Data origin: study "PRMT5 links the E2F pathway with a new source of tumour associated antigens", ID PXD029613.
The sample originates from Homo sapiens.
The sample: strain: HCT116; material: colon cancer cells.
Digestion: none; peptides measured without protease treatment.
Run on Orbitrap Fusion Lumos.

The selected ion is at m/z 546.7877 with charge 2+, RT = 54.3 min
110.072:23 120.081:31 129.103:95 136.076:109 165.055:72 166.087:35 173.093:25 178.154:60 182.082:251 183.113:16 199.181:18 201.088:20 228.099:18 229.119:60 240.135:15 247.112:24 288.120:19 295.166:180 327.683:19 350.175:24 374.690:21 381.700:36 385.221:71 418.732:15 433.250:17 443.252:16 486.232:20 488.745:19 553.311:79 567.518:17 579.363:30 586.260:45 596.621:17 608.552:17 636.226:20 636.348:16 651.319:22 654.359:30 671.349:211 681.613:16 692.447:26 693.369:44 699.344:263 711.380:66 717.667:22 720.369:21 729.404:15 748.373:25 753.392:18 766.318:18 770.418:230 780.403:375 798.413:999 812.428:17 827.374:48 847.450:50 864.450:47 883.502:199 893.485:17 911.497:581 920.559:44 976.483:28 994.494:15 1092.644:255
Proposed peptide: RLDPATGSLY
Est. probability: 99%
Elemental formula: C48H77N13O16
Theoretical neutral mass: 1091.5611 Da
Error: -0.3 ppm
Matched intensity: 64%
Backbone bonds with an ion: 6 of 9
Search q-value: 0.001
Protein match: Protocadherin Fat 1 (FAT1, Q14517)
Organism: Homo sapiens
Precursor neutral mass: 1091.561 Da
Order not fixed by the main ion series: R1-D3, P4-A5
Identified fragments:
110.072 23 ?
120.081 31 ?
129.103 95 ?
136.076 109 imm Y
165.055 72 ?
166.087 35 ?
173.093 25 internal AT
178.154 60 ?
182.082 251 y1
183.113 16 ?
199.181 18 ?
201.088 20 ?
228.099 18 ?
229.119 60 internal LD
240.135 15 ?
247.112 24 ?
288.120 19 ?
295.166 180 y2
327.683 19 b6++
350.175 24 ?
374.690 21 ?
381.700 36 ?
385.221 71 b3
418.732 15 ?
433.250 17 ?
443.252 16 ?
486.232 20 ?
488.745 19 ?
553.311 79 b5
567.518 17 ?
579.363 30 ?
586.260 45 ?
596.621 17 ?
608.552 17 ?
636.226 20 ?
636.348 16 b6-H2O
651.319 22 ?
654.359 30 b6
671.349 211 ?
681.613 16 ?
692.447 26 ?
693.369 44 b7-H2O
699.344 263 ?
711.380 66 b7
717.667 22 ?
720.369 21 ?
729.404 15 ?
748.373 25 ?
753.392 18 ?
766.318 18 ?
770.418 230 a8
780.403 375 b8-H2O
798.413 999 b8
812.428 17 ?
827.374 48 ?
847.450 50 ?
864.450 47 ?
883.502 199 a9
893.485 17 b9-H2O
911.497 581 b9
920.559 44 ?
976.483 28 ?
994.494 15 ?
1092.644 255 ?